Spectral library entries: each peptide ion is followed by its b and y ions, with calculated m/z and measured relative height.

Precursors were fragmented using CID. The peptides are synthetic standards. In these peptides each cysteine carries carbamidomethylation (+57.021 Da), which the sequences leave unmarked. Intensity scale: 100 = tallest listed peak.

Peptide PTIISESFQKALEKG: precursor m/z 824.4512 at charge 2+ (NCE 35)
312.192 [20] b3
333.177 [6] y3
387.229 [3] y7(2+)
425.276 [8] b4
446.261 [12] y4
504.280 [8] y9(2+)
512.308 [4] b5
517.298 [13] y5
566.306 [8] b10(2+)
568.801 [3] y10(2+)
601.824 [9] b11(2+)
612.317 [9] y11(2+)
641.350 [15] b6
645.393 [20] y6
658.366 [9] b12(2+)
668.859 [18] y12(2+)
722.888 [34] b13(2+)
725.401 [26] y13(2+)
728.383 [18] b7
773.452 [31] y7
775.925 [23] y14(2+)
786.935 [100] b14(2+)
875.451 [10] b8
920.520 [15] y8
1003.509 [18] b9
1007.552 [27] y9
1131.604 [16] b10
1136.595 [17] y10
1202.642 [20] b11
1223.627 [46] y11
1315.726 [31] b12
1336.711 [16] y12
1444.768 [38] b13
1449.795 [1] y13

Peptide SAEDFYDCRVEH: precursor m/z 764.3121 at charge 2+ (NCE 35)
285.119 [4] y2
288.119 [2] b3
384.188 [7] y3
403.146 [17] b4
408.177 [1] y6(2+)
489.709 [4] y7(2+)
540.289 [12] y4
550.214 [10] b5
563.243 [71] y8(2+)
572.722 [5] b9(2+)
620.756 [29] y9(2+)
622.256 [8] b10(2+)
685.278 [52] y10(2+)
686.777 [8] b11(2+)
700.320 [89] y5
713.278 [12] b6
720.796 [16] y11(2+)
815.346 [51] y6
828.305 [19] b7
978.410 [63] y7
988.335 [6] b8
1125.478 [37] y8
1144.436 [14] b9
1240.505 [14] y9
1243.505 [36] b10
1369.548 [2] y10
1372.547 [100] b11

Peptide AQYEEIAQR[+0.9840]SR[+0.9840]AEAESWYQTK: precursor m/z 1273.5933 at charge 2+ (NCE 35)
376.219 [6] y3
492.209 [2] b4
539.282 [28] y4
621.251 [4] b5
725.362 [23] y5
734.336 [25] b6
803.379 [2] b14(2+)
805.373 [25] b7
807.381 [1] y13(2+)
812.394 [63] y6
933.431 [38] b8
941.436 [38] y7
1012.473 [77] y8
1027.993 [3] y17(2+)
1090.516 [21] b9
1092.514 [4] y18(2+)
1141.516 [54] y9
1174.046 [10] y19(2+)
1177.548 [33] b10
1200.541 [8] b20(2+)
1212.553 [100] y10
1334.634 [13] b11
1369.638 [22] y11
1405.671 [18] b12
1456.670 [72] y12
1534.713 [21] b13
1605.750 [14] b14
1613.755 [22] y13
1734.793 [29] b15
1741.814 [14] y14
1812.851 [19] y15
1821.825 [7] b16
1925.935 [5] y16

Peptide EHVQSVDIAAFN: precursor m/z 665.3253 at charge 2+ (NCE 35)
280.129 [10] y2
351.166 [6] y3
366.177 [3] b3
422.203 [11] y4
454.727 [100] b8(2+)
490.246 [12] b9(2+)
494.236 [6] b4
525.764 [33] b10(2+)
535.287 [11] y5
581.268 [7] b5
599.299 [77] b11(2+)
650.314 [10] y6
680.336 [5] b6
795.363 [4] b7
836.415 [1] y8
908.447 [23] b8
979.484 [14] b9
1050.521 [29] b10
1063.542 [2] y10

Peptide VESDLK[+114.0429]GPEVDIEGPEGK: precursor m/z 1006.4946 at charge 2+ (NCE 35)
430.230 [3] y4
431.177 [2] b4
487.251 [12] y5
544.261 [4] b5
616.294 [7] y6
729.378 [13] y7
734.868 [8] y13(2+)
786.399 [28] b6
791.883 [12] b14(2+)
843.421 [8] b7
844.405 [16] y8
848.923 [3] y15(2+)
892.439 [12] y16(2+)
940.473 [2] b8
943.473 [6] y9
956.960 [2] y17(2+)
1069.516 [2] b9
1072.516 [1] y10
1168.584 [8] b10
1169.568 [30] y11
1226.590 [100] y12
1283.611 [7] b11
1396.695 [5] b12
1468.728 [13] y13
1525.738 [9] b13
1581.812 [1] y14
1582.760 [3] b14
1808.855 [2] b16

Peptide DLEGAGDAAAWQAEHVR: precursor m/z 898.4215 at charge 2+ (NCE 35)
274.187 [3] y2
358.161 [3] b3
411.246 [25] y3
415.182 [2] b4
486.219 [10] b5
498.754 [2] y8(2+)
534.273 [2] y9(2+)
540.289 [26] y4
543.241 [5] b6
569.791 [7] y10(2+)
611.326 [51] y5
627.305 [5] y11(2+)
655.815 [17] y12(2+)
658.268 [11] b7
691.334 [10] y13(2+)
719.845 [68] y14(2+)
729.305 [13] b8
739.385 [61] y6
784.366 [44] y15(2+)
800.342 [22] b9
811.366 [2] b16(2+)
840.908 [60] y16(2+)
871.379 [27] b10
925.464 [100] y7
996.501 [96] y8
1057.458 [17] b11
1067.538 [66] y9
1138.575 [62] y10
1185.517 [10] b12
1253.602 [19] y11
1256.554 [11] b13
1310.624 [42] y12
1381.661 [6] y13
1385.597 [5] b14
1438.682 [10] y14
1522.656 [11] b15
1567.725 [2] y15
1621.724 [22] b16

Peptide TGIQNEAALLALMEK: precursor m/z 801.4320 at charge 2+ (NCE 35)
272.160 [6] b3
276.155 [6] y2
400.219 [12] b4
407.196 [30] y3
409.246 [2] y7(2+)
444.765 [2] y8(2+)
480.283 [4] y9(2+)
514.262 [12] b5
520.280 [57] y4
544.805 [2] y10(2+)
591.317 [75] y5
601.826 [4] y11(2+)
643.305 [20] b6
665.855 [42] y12(2+)
704.401 [58] y6
714.342 [10] b7
722.397 [15] y13(2+)
750.908 [6] y14(2+)
785.379 [18] b8
817.485 [50] y7
888.522 [65] y8
898.463 [18] b9
959.559 [100] y9
1011.547 [29] b10
1082.584 [24] b11
1088.602 [36] y10
1195.668 [26] b12
1202.645 [76] y11
1326.709 [8] b13
1330.703 [25] y12
1455.751 [4] b14

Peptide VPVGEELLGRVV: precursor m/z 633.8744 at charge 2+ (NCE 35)
197.128 [6] b2
217.155 [3] y2
296.197 [6] b3
353.218 [3] b4
373.256 [7] y3
430.277 [45] y4
482.261 [7] b5
525.801 [89] b10(2+)
535.814 [2] y10(2+)
543.361 [25] y5
575.335 [65] b11(2+)
584.340 [100] y11(2+)
611.304 [11] b6
656.445 [17] y6
724.388 [8] b7
785.488 [20] y7
837.472 [12] b8
894.493 [2] b9
914.531 [8] y8
971.552 [42] y9
1050.594 [11] b10
1070.620 [22] y10
1149.663 [2] b11
1167.673 [3] y11

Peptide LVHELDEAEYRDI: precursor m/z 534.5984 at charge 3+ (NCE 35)
247.129 [3] y2
283.650 [5] y4(2+)
348.172 [7] y5(2+)
350.219 [3] b3
354.190 [12] b6(2+)
383.690 [23] y6(2+)
403.230 [18] y3
418.711 [11] b7(2+)
448.211 [3] y7(2+)
454.230 [53] b8(2+)
479.261 [4] b4
505.725 [5] y8(2+)
518.751 [32] b9(2+)
566.293 [100] y4
592.345 [5] b5
600.283 [9] b10(2+)
678.333 [20] b11(2+)
695.336 [77] y5
707.372 [11] b6
735.847 [30] b12(2+)
744.852 [1] y12(2+)
766.373 [13] y6
836.415 [23] b7
895.416 [1] y7
907.452 [19] b8
1036.495 [4] b9

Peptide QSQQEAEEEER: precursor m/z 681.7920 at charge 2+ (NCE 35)
216.098 [19] b2
304.162 [23] y2
344.156 [16] b3
433.204 [36] y3
446.188 [2] y7(2+)
472.215 [19] b4
510.217 [1] y8(2+)
562.247 [73] y4
574.247 [96] y9(2+)
601.258 [50] b5
617.763 [2] y10(2+)
672.295 [15] b6
691.289 [55] y5
762.326 [100] y6
801.337 [26] b7
891.369 [82] y7
930.380 [15] b8
1019.428 [70] y8
1059.422 [10] b9
1147.486 [72] y9
1188.465 [8] b10

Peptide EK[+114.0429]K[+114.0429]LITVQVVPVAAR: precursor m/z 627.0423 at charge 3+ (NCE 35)
257.161 [6] y5(2+)
306.695 [2] y6(2+)
317.193 [2] y3
372.188 [2] b2
416.262 [2] y4
420.751 [8] b5(2+)
469.793 [6] y9(2+)
471.274 [2] b6(2+)
513.314 [100] y5
520.317 [4] y10(2+)
520.809 [12] b7(2+)
576.859 [13] y11(2+)
584.838 [16] b8(2+)
612.383 [55] y6
614.326 [2] b3
634.372 [5] b9(2+)
683.906 [21] b10(2+)
711.451 [37] y7
727.410 [2] b4
754.470 [4] y13(2+)
839.510 [33] y8
840.494 [20] b5
875.539 [1] y14(2+)
938.578 [2] y9
941.541 [3] b6
1039.626 [2] y10
1040.610 [5] b7